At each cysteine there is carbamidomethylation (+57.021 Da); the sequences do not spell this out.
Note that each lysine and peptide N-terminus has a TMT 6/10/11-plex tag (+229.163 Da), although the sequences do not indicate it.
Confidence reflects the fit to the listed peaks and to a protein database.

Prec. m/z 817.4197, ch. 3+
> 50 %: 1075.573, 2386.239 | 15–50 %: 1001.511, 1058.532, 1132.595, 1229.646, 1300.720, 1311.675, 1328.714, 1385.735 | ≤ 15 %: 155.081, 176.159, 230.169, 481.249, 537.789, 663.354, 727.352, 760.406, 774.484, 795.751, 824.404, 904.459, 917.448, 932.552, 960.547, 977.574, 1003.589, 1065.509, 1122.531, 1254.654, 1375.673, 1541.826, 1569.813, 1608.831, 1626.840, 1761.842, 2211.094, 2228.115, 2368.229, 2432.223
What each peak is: no assignments
Top candidate: none found
Precursor neutral mass: 2449.237 Da

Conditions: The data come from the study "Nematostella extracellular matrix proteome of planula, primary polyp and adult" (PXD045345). The material is from Nematostella vectensis. Conditions of this sample: material: decellularized mesoglea (extracellular matrix). The peptides result from digestion with trypsin. Instrument used: Q Exactive.